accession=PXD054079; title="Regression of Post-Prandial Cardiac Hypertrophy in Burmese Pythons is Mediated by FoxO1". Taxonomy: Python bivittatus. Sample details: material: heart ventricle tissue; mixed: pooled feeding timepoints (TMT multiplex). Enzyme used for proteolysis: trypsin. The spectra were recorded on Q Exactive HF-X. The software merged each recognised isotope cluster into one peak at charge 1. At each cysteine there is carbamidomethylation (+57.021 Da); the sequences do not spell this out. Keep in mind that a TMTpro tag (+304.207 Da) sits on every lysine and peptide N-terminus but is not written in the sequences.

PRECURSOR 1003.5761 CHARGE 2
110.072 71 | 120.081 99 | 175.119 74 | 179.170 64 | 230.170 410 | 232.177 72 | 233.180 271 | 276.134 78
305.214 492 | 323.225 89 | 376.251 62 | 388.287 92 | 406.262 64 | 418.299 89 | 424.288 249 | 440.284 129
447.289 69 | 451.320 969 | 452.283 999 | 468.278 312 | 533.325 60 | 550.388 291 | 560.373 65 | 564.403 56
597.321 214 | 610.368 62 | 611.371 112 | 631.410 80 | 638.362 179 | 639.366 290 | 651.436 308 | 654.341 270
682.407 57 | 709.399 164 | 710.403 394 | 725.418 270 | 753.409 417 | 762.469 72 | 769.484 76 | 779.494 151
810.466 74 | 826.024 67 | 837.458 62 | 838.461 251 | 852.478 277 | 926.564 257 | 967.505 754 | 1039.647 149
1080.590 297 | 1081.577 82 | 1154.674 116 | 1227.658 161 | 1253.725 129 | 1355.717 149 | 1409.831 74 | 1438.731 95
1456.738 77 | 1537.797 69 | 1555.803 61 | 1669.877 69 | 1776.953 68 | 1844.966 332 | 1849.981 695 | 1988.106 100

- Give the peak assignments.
  451.320 (y(1)+) | 550.388 (y(2)+) | 651.436 (y(3)+) | 779.494 (y(4)+) | 926.564 (y(5)+) | 1039.647 (y(6)+) | 1154.674 (y(7)+) | 1409.831 (y(10)+) | 468.278 (b(1)+) | 597.321 (b(2)+) | 654.341 (b(3)+) | 753.409 (b(4)+) | 852.478 (b(5)+) | 967.505 (b(6)+) | 1080.590 (b(7)+) | 1227.658 (b(8)+) | 1355.717 (b(9)+) | 762.469 (y(4)-NH3+) | 440.284 (a(1)+) | 725.418 (a(4)+) | 276.134 (internal FQ) | 120.081 (imm. F) | 305.214 (tag ion)

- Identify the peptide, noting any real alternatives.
  YEGVVDIFQTVK 99%

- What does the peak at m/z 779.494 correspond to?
  m/z 779.494: y(4)+, the last 4 residues (QTVK), charge 1+.

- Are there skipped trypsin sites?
  No.